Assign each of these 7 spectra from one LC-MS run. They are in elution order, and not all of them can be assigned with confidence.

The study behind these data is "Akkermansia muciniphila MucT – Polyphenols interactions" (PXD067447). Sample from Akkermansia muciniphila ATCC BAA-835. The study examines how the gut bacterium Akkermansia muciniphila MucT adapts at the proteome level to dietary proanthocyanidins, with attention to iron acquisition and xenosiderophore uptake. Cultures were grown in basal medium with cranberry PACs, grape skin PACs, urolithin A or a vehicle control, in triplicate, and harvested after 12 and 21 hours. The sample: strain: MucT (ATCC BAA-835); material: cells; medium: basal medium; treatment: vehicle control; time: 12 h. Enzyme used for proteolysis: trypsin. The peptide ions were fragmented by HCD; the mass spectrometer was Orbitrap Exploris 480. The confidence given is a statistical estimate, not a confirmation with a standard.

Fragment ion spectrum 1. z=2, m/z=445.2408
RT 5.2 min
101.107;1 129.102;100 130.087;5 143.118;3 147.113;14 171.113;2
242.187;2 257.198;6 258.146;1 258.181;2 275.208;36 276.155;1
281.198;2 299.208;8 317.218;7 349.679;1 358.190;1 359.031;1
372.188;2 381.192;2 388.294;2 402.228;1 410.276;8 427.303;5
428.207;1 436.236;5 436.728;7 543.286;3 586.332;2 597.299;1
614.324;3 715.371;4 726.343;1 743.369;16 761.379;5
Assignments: none
Interpretation: none found
Precursor neutral mass: 888.467 Da

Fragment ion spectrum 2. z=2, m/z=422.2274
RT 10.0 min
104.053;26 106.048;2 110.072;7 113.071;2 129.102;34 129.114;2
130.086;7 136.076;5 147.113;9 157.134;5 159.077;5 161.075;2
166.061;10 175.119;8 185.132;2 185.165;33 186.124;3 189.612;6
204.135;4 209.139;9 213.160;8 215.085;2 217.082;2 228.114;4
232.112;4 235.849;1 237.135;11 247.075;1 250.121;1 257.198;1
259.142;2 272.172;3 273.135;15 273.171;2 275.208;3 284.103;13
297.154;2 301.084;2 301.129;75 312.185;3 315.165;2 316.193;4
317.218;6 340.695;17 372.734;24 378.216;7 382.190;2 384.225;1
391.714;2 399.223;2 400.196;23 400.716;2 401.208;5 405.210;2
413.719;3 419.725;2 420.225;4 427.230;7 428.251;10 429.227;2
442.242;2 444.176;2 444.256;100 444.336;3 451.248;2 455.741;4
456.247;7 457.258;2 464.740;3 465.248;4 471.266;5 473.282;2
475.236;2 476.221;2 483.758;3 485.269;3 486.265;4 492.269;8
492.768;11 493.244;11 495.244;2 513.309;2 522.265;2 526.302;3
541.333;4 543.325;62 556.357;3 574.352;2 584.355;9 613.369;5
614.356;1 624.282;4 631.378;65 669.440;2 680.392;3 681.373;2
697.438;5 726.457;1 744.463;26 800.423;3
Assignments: 175.119 -> y1, 444.256 -> y4, 543.325 -> y5, 340.695 -> y6²⁺, 301.129 -> b2, 400.196 -> b3, 259.142 -> y2-NH3, 427.230 -> y4-NH3, 526.302 -> y5-NH3, 382.190 -> b3-H2O, 273.135 -> a2, 110.072 -> immonium H, 129.114 -> immonium R, 136.076 -> immonium Y
Interpretation: YHVPATR, 0.98
Modified residues: none; Bonds covered: 4 of 6; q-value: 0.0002; Precursor neutral mass: 842.440 Da
Probably mixed in: ALRDKTDAGMMDCKK (4+, m/z 421.46): 147.113 -> y1, 275.208 -> y2, 378.216 -> y3, 493.244 -> y4, 584.355 -> b5, 624.282 -> y5, 800.423 -> b7

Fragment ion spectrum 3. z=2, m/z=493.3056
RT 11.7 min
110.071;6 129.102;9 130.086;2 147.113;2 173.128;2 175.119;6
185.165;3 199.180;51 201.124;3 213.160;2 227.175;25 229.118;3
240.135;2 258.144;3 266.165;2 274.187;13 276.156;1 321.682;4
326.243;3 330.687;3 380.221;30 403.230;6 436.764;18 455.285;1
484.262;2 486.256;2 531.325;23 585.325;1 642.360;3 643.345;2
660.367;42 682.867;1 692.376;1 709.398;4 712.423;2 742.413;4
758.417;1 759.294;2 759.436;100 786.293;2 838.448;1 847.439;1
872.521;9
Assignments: 175.119 -> y1, 274.187 -> y2, 403.230 -> y3, 531.325 -> y4, 266.165 -> y4²⁺, 660.367 -> y5, 330.687 -> y5²⁺, 759.436 -> y6, 380.221 -> y6²⁺, 872.521 -> y7, 436.764 -> y7²⁺, 227.175 -> b2, 326.243 -> b3, 455.285 -> b4, 712.423 -> b6, 642.360 -> y5-H2O, 643.345 -> y5-NH3, 321.682 -> y5-H2O²⁺, 742.413 -> y6-NH3, 199.180 -> a2, 185.165 -> int. IV-CO, 201.124 -> int. VE-CO, 213.160 -> int. IV, 229.118 -> int. VE, 240.135 -> int. EK-H2O, 258.144 -> int. EK, 486.256 -> int. VEKE
Interpretation: LIVEKEVR, 0.99
Modified residues: none; Bonds covered: 7 of 7; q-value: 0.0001; Precursor neutral mass: 984.597 Da

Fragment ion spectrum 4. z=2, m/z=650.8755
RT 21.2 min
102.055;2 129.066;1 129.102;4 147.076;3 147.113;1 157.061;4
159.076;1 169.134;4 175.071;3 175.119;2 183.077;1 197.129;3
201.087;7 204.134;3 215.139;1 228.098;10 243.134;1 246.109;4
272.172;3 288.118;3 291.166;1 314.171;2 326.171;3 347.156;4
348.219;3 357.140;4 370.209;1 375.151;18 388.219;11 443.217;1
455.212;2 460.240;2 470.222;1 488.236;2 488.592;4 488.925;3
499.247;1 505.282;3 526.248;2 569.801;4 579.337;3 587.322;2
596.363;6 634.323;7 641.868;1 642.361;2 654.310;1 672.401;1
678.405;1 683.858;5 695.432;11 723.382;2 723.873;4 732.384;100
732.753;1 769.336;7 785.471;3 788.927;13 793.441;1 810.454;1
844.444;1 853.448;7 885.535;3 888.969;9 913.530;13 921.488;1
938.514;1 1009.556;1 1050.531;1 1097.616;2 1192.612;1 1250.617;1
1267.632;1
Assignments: 147.113 -> y1, 204.134 -> y2, 291.166 -> y3, 388.219 -> y4, 785.471 -> b7, 913.530 -> b8, 1097.616 -> b10, 129.102 -> y1-H2O, 370.209 -> y4-H2O, 499.247 -> y5-NH3, 885.535 -> a8, 641.868 -> p-H2O²⁺, 642.361 -> p-NH3²⁺
Interpretation: MRIITGLQPSGK, 0.90
Modified residues: none; Bonds covered: 5 of 11; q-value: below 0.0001; Precursor neutral mass: 1299.736 Da
Probably mixed in: SSAEIPVEEAQDVPARPR (3+, m/z 651.00): 175.071 -> b2, 175.119 -> y1, 246.109 -> b3, 272.172 -> y2, 375.151 -> b4, 488.236 -> b5, 596.363 -> y5, 695.432 -> y6, 810.454 -> y7, 938.514 -> y8, 1009.556 -> y9, 1267.632 -> y11

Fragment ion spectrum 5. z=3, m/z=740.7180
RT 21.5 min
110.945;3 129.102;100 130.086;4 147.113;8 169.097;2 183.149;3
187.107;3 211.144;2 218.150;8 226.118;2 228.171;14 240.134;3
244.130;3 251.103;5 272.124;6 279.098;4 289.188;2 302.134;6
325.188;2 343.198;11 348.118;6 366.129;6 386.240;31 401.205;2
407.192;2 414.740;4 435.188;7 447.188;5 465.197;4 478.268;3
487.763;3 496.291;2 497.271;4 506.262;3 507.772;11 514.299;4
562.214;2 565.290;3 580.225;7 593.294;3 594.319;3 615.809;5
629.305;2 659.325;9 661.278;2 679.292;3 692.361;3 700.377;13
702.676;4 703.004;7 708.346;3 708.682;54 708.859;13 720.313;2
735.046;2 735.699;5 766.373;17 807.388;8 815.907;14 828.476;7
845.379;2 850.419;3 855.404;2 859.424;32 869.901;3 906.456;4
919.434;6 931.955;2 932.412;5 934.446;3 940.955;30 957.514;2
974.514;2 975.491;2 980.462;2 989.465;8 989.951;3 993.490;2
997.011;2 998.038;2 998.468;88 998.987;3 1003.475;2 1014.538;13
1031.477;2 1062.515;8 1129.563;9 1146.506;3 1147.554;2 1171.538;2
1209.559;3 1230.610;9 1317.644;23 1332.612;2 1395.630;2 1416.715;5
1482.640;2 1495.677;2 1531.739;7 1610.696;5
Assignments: 147.113 -> y1, 720.313 -> y7, 934.446 -> y9, 1147.554 -> y11, 997.011 -> y19²⁺, 974.514 -> b10, 487.763 -> b10²⁺, 594.319 -> b12²⁺, 129.102 -> y1-H2O, 130.086 -> y1-NH3, 244.130 -> y2-H2O, 1129.563 -> y11-H2O, 735.046 -> p-NH3³⁺
Interpretation: AGVDLARPGHVNVTLSNEGADK, 0.90
Modified residues: none; Bonds covered: 7 of 21; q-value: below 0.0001; Precursor neutral mass: 2219.132 Da
Probably mixed in: VKDYSVDVSTDGEKWQPAAK (3+, m/z 741.70): 218.150 -> y2, 228.171 -> b2, 289.188 -> y3, 343.198 -> b3, 386.240 -> y4, 506.262 -> b4, 514.299 -> y5, 593.294 -> b5, 692.361 -> b6, 700.377 -> y6, 807.388 -> b7, 828.476 -> y7, 906.456 -> b8, 957.514 -> y8, 993.490 -> b9, 1014.538 -> y9, 1209.559 -> b11, 1230.610 -> y11, 1317.644 -> y12, 1395.630 -> b13, 1416.715 -> y13, 1531.739 -> y14

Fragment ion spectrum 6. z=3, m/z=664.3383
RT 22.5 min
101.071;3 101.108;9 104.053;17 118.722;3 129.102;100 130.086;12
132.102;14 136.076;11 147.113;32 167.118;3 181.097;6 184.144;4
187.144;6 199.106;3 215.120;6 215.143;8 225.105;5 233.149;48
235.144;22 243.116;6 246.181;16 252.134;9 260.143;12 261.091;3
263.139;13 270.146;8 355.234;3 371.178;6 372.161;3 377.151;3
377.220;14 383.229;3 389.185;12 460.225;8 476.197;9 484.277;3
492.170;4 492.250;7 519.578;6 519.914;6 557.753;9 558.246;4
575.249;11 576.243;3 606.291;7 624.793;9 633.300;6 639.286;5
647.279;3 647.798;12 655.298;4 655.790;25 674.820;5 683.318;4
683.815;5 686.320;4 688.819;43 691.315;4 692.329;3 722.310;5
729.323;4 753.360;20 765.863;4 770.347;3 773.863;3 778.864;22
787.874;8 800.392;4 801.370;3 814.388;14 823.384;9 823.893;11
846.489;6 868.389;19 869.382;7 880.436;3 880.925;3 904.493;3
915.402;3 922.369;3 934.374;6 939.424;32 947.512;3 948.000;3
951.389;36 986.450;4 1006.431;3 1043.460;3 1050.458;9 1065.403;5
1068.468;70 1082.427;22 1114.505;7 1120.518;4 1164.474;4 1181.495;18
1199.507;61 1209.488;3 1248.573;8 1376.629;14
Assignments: 132.102 -> y1, 233.149 -> y2, 263.139 -> b2, 686.320 -> b7, 1120.518 -> b11, 1248.573 -> b12, 624.793 -> b12²⁺, 1376.629 -> b13, 688.819 -> b13²⁺, 787.874 -> b15²⁺, 823.384 -> b16²⁺, 215.143 -> y2-H2O, 778.864 -> b15-H2O²⁺, 814.388 -> b16-H2O²⁺, 235.144 -> a2, 252.134 -> int. PTA-H2O, 270.146 -> int. PTA, 383.229 -> int. PTAI, 484.277 -> int. PTAIT, 691.315 -> int. PHEAQQ, 101.071 -> immonium Q, 136.076 -> immonium Y, 823.893 -> b16²⁺ iso1
Interpretation: VYAGASHPHEAQQPTAITL, 0.99
Modified residues: none; Bonds covered: 9 of 18; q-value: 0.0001; Precursor neutral mass: 1989.993 Da
Probably mixed in: KMEADFNDMVK (2+, m/z 664.31): 147.113 -> y1, 246.181 -> y2, 260.143 -> b2, 377.220 -> y3, 389.185 -> b3, 460.225 -> b4, 492.250 -> y4, 575.249 -> b5, 606.291 -> y5, 753.360 -> y6, 868.389 -> y7, 939.424 -> y8, 951.389 -> b8, 1068.468 -> y9, 1082.427 -> b9, 1181.495 -> b10, 1199.507 -> y10

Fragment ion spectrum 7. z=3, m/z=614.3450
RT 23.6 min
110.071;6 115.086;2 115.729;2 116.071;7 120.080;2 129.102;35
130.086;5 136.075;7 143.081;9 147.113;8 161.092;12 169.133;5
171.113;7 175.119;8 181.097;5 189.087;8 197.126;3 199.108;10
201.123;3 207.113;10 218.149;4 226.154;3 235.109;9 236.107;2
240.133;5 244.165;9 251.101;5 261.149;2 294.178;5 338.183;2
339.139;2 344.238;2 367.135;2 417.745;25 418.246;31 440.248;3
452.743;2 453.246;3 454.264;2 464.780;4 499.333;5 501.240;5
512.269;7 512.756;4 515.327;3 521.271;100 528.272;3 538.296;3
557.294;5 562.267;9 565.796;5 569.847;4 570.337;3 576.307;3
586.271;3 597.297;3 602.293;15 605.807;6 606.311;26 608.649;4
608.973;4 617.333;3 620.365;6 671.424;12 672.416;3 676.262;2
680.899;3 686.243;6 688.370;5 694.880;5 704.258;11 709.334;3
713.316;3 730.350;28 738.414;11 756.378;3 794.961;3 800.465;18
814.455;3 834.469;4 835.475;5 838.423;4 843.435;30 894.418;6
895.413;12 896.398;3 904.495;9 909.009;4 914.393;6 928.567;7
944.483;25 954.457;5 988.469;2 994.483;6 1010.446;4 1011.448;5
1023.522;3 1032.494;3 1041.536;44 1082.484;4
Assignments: 147.113 -> y1, 244.165 -> y2, 904.495 -> y8, 452.743 -> y8²⁺, 454.264 -> b4, 129.102 -> y1-H2O, 130.086 -> y1-NH3, 226.154 -> y2-H2O, 240.133 -> b2-H2O, 110.071 -> immonium H, 453.246 -> y8²⁺ iso1
Interpretation: KEPVPSLSVPDHPLTPK, 0.90
Modified residues: none; Bonds covered: 4 of 16; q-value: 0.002; Precursor neutral mass: 1840.013 Da
Probably mixed in: STPTLQTYYR (2+, m/z 615.31): 175.119 -> y1, 189.087 -> b2, 338.183 -> y2, 602.293 -> y4, 730.350 -> y5, 843.435 -> y6, 944.483 -> y7, 1041.536 -> y8